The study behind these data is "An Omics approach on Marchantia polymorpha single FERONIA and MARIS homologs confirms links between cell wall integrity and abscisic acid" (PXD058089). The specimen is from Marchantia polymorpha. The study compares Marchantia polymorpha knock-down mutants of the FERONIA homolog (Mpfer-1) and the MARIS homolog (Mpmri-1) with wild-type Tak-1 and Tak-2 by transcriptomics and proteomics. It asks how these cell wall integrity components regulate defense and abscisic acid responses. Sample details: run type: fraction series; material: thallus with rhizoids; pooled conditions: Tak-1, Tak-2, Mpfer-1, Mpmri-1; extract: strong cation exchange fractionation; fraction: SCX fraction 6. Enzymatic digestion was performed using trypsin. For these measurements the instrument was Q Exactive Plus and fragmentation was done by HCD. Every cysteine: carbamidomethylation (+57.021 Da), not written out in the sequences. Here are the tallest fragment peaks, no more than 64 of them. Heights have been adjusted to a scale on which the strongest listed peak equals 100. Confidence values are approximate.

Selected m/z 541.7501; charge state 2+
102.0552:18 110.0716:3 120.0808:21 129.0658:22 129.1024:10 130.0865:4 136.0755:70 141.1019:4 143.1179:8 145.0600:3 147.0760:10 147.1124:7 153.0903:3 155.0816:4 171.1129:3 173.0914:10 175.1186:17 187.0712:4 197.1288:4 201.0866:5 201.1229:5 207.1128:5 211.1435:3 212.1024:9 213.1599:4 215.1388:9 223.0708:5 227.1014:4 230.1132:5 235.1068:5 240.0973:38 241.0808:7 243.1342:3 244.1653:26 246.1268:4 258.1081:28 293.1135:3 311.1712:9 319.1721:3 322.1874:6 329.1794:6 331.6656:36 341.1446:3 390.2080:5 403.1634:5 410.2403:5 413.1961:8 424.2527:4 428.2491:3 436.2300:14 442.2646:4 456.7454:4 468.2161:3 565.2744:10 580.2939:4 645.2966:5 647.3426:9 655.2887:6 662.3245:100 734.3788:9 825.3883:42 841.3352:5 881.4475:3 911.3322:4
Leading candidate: EQYPENFR (99%)
Formula: C48H67N13O16
Theoretical neutral mass: 1081.4829 Da
Bond coverage: 6 of 7
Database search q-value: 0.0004
Fragment assignments:
175.1186 y1
322.1874 y2
436.2300 y3
565.2744 y4
662.3245 y5
331.6656 y5^2+
825.3883 y6
413.1961 y6^2+
258.1081 b2
645.2966 y5-NH3
240.0973 b2-H2O
241.0808 b2-NH3
403.1634 b3-H2O
102.0552 a1
230.1132 a2
227.1014 int(PE)
341.1446 int(PEN)
120.0808 imm. F
136.0755 imm. Y